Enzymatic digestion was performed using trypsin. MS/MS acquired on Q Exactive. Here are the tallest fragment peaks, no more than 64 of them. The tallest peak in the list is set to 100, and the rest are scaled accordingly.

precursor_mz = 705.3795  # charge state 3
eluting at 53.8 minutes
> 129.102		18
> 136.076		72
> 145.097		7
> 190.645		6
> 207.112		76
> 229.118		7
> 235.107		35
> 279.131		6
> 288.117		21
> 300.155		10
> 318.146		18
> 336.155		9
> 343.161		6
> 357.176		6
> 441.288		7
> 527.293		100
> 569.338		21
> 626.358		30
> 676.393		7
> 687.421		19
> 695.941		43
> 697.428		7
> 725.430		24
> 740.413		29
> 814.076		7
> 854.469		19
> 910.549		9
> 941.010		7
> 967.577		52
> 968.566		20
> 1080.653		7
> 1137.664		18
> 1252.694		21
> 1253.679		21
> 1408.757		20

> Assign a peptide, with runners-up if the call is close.
AYTADLAGVDGIGGKVVPGPTR
Confidence: near certain
Other possibilities: n/a

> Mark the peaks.
527.293,y_5
626.358,y_6
725.430,y_7
910.549,y_9
967.577,y_10
1080.653,y_11
1137.664,y_12
569.338,y_12++
1252.694,y_13
676.393,y_14++
740.413,y_16++
854.469,y_18++
235.107,b_2
336.155,b_3
318.146,b_3-H2O
207.112,a_2
229.118,DL internal
288.117,TAD internal
300.155,ADL internal
343.161,AGVD internal
357.176,DLAG internal
136.076,Y immonium